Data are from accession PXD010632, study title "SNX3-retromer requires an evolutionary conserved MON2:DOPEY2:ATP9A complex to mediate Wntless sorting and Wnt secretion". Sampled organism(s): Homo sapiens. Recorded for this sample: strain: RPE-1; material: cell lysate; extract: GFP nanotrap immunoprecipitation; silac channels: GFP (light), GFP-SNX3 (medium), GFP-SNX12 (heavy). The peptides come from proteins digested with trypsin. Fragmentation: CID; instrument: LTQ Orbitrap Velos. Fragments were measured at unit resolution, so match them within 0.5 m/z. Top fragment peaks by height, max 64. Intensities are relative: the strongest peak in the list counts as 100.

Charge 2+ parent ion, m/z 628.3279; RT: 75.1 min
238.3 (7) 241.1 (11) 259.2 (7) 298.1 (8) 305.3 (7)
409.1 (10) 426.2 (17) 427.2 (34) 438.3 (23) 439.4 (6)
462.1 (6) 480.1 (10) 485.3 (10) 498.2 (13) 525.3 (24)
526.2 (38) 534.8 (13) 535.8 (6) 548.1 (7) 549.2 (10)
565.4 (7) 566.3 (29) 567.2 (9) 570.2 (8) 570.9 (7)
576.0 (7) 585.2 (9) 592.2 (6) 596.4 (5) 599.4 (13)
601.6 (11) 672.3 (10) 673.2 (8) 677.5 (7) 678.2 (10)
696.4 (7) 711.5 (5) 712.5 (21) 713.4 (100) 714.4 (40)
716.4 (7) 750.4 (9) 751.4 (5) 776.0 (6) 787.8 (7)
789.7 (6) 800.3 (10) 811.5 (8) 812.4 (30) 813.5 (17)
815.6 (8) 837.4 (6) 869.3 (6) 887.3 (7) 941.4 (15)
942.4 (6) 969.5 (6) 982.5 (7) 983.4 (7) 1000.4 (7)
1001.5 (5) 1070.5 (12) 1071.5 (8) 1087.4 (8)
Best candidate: QGEEVFQSLSK(+4) (confident)
Mods: a SILAC label on K11
Chemical formula: C54H82[2H]4N14O20
Precursor error: +1.5 ppm
Bond coverage: 7 of 10
Order not shown by the fragments: Q1-G2, S8-L9, S10-K11
Annotation: 713.4 [y6] | 714.4 [y6 isotope] | 526.2 [b5-NH3] | 427.2 [b4-NH3] | 812.4 [y7] | 566.3 [y5] | 438.3 [y4] | 426.2 [b4-H2O] | 813.5 [y7 isotope] | 941.4 [y8] | 1070.5 [y9] | 549.2 [y5-NH3] | 672.3 [b6-H2O] | 800.3 [b7-H2O] | 567.2 [y5 isotope] | 1087.4 [b10-H2O] | 1071.5 [y9 isotope] | 298.1 [b3-NH3] | 1000.4 [b9-H2O] | 238.3 [y2] | 696.4 [y6-NH3] | 887.3 [b8-H2O] | 942.4 [y8 isotope] | 439.4 [y4 isotope]